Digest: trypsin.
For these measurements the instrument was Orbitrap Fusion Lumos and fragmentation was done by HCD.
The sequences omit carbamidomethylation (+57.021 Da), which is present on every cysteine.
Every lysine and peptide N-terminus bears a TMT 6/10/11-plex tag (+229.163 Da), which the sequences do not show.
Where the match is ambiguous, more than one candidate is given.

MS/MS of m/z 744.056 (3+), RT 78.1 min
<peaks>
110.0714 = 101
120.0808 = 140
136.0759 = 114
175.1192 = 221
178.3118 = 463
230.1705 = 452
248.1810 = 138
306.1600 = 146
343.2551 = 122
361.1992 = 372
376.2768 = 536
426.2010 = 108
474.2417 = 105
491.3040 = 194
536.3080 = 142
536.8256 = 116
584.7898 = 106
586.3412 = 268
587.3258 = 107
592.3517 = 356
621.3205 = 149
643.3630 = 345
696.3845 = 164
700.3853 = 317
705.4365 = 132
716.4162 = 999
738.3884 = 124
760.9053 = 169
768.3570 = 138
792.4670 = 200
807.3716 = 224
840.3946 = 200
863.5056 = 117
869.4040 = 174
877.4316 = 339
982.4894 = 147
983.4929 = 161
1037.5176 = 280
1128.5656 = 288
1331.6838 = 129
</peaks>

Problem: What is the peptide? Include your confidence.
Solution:
1. GGNYM(+15.99)TLQGEAASLTDK [firm, 99%]

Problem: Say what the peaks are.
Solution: y1 +K 376.2768, y2 +D 491.3040, y3 +T 592.3517, y4 +L 705.4365, y5 +S 792.4670, y6 +A 863.5056, b4 621.3205, b5 +M(+15.99) 768.3570, b6 +T 869.4040, b7 +L 982.4894, Imm-Y 136.0759, whole tag 230.1705, b7 isotope 983.4929

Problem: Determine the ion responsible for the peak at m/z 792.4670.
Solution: mz=792.4670; ion=y5; description=the last 5 residues (SLTDK), charge 1+

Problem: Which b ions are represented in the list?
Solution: b4, b5, b6 and b7.

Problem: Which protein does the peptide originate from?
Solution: Zinc-binding dehydrogenase, putative (Q8LBA4), residues 264 to 280 (shared; other genes: 1).

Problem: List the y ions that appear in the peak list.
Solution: y1, y2, y3, y4, y5 and y6.